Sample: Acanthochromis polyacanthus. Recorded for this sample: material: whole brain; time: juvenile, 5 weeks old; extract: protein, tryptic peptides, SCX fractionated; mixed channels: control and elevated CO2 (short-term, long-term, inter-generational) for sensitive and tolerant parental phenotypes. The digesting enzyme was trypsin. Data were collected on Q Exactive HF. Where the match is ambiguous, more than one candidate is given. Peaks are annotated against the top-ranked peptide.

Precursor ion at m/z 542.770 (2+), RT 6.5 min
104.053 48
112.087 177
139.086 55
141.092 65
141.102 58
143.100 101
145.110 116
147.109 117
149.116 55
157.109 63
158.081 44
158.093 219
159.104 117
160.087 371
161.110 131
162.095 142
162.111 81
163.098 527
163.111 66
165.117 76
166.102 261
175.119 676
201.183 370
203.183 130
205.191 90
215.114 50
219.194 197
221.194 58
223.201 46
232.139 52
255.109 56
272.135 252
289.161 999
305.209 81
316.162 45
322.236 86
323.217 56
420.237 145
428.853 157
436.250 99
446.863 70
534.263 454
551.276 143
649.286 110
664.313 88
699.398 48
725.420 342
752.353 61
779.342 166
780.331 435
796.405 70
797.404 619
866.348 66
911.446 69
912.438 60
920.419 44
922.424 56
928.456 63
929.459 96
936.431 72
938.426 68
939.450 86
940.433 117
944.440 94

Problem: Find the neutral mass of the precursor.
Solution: 1083.525 Da = 2 × (m/z − 1.00728).

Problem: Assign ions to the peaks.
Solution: y_1 +R (175.119); y_2 +G (232.139); y_5 +SNT (534.263); y_6 +D (649.286); b_1 +(+304.21)-M (436.250); b_2 +D (551.276); b_4 +SN (752.353); y_1-H2O (157.109); y_1-NH3 (158.093); y_2-NH3 (215.114); y_3-NH3 (316.162); imm(M) (104.053); imm(R-NH3) (112.087); tag ion (305.209)

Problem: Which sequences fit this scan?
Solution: (+304.21)-MDSNTGR
Match confidence: 0.99
Close rivals: -

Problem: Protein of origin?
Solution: Heteroous nuclear ribonucleoprotein A/B (A0A3Q1FC68), residues 89 to 95; it is shared, with other genes numbering 1.